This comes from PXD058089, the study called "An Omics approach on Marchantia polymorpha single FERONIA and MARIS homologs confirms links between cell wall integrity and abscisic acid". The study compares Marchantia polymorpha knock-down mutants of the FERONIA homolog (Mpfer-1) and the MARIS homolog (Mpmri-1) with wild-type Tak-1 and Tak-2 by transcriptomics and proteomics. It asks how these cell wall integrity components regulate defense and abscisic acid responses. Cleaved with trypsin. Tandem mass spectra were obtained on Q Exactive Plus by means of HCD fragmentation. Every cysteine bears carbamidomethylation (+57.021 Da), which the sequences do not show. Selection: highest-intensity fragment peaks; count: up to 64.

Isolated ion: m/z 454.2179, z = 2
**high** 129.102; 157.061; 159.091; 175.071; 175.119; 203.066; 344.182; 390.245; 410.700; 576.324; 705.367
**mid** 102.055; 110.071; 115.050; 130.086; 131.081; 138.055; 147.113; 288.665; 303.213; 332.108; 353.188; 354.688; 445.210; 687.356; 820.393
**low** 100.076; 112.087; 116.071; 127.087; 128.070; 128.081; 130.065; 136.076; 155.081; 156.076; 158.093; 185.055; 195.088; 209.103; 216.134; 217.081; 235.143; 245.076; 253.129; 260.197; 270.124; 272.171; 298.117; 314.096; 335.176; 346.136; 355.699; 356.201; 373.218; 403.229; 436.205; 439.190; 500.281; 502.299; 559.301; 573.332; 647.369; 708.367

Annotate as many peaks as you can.
175.119: y_1 | 303.213: y_2 | 390.245: y_3 | 576.324: y_4 | 288.665: y_4(2+) | 705.367: y_5 | 353.188: y_5(2+) | 820.393: y_6 | 410.700: y_6(2+) | 203.066: b_2 | 332.108: b_3 | 158.093: y_1-17 | 373.218: y_3-17 | 559.301: y_4-17 | 687.356: y_5-18 | 344.182: y_5-18(2+) | 185.055: b_2-18 | 314.096: b_3-18 | 175.071: a_2 | 445.210: prec-18(2+) | 216.134: SK internal | 217.081: DE-28 internal | 245.076: DE internal | 102.055: imm. E | 112.087: imm. R-17 | 159.091: imm. W

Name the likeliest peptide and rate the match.
SDEWSKR
Reliability: very strong
Other possibilities: none in contention

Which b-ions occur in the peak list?
b2 and b3.

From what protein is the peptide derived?
Tetraspanin-18 (Mp_4g20500, A0AAF6BBZ7), residues 269 to 275; the same sequence is also encoded elsewhere (other genes: 1).

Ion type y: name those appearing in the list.
y1, y2, y3, y4, y5 and y6.